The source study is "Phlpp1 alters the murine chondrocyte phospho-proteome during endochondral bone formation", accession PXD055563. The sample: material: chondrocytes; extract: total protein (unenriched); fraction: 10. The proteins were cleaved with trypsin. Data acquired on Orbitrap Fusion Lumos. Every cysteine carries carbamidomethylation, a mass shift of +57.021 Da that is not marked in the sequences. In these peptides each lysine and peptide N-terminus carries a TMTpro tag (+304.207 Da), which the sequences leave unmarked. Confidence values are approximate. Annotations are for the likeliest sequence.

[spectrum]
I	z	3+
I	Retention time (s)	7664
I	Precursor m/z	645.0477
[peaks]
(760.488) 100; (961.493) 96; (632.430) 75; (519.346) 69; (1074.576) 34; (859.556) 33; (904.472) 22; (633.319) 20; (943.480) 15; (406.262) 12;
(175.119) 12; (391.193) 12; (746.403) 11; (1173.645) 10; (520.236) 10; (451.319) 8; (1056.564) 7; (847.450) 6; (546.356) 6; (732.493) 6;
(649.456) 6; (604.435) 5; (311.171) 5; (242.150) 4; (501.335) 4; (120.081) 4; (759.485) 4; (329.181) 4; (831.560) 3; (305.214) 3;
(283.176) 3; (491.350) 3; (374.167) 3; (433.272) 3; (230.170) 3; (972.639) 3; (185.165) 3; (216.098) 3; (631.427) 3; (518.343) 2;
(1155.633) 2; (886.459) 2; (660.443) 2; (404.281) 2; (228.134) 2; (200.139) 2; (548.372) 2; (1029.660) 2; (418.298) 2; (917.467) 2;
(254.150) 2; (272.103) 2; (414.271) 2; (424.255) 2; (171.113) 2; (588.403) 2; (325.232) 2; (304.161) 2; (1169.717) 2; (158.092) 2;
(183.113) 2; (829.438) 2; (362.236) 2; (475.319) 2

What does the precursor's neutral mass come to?
First m/z − 1.00728, then × 3: 1932.121 Da.

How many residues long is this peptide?
The peptide has 15 residues.

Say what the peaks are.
{"y1-NH3": 158.092, "internal-LG": 171.113, "y1": 175.119, "internal-QV-CO": 200.139, "internal-GGT": 216.098, "internal-QV": 228.134, "internal-LQ": 242.150, "y2": 304.161, "cleaved tag": 305.214, "internal-LGGT": 329.181, "y3-NH3": 374.167, "y3": 391.193, "b1": 406.262, "a2": 491.350, "b2-H2O": 501.335, "b2": 519.346, "y4": 520.236, "a3": 604.435, "b3": 632.430, "y5": 633.319, "a4": 732.493, "y6": 746.403, "b4": 760.488, "y7-H2O": 829.438, "a5": 831.560, "y7": 847.450, "b5": 859.556, "y8-H2O": 886.459, "y8": 904.472, "y9-H2O": 943.480, "y9": 961.493, "b6": 972.639, "b7": 1029.660, "y10-H2O": 1056.564, "y10": 1074.576, "y11-H2O": 1155.633, "b9-H2O": 1169.717, "y11": 1173.645}

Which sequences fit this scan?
{"TLLQVLGGTLLESER": 0.99}

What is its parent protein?
Nucleolar protein 9 (Nop9, Q8BMC4), residues 209 to 223.

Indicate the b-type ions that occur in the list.
b1, b2, b3, b4, b5, b6 and b7.

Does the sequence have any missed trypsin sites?
No site was missed.